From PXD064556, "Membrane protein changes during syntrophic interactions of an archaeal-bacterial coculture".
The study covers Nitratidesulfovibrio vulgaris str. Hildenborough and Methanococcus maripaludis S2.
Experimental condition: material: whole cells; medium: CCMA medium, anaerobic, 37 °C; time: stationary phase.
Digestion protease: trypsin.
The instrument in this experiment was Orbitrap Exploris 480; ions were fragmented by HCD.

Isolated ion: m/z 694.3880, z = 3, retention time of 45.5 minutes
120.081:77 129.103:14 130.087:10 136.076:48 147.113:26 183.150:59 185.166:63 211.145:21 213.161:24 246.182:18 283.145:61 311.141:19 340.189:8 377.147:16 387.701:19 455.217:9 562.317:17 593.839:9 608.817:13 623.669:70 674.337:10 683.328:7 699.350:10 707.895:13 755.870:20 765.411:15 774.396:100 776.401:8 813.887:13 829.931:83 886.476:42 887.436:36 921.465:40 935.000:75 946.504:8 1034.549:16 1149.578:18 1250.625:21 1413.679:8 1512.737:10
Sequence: IVPIEDLDLTRYMYLVK
Probability: 99%
PTMs: none
Chemical formula: C97H157N21O27S
Precursor mass error: +6.9 ppm
Protein: Transcriptional regulator, LysR Family Member (MMP1712, Q6LWJ7)
Protein positions: 260-276
Protein's organism: Methanococcus maripaludis
Precursor neutral mass: 2080.142 Da
Order not shown by the fragments: I1-V2, L7-D8, L9-L15
Annotated peaks:
y1 147.113
y2 246.182
y9^2+ 593.839
y11^2+ 707.895
y12^2+ 765.411
y13^2+ 829.931
y14^2+ 886.476
y15^2+ 935.000
y15^3+ 623.669
b2 213.161
y1-H2O 129.103
y1-NH3 130.087
a2 185.166
PIE internal 340.189
PIED internal 455.217
PIEDLD internal 683.328
immonium Y 136.076
Probable second peptide in the scan: FYFNDFTDLFPDMKQR [z=3] - b2 311.141, y4 562.317, y6 774.396, y7 921.465, y8 1034.549, y9 1149.578, y10 1250.625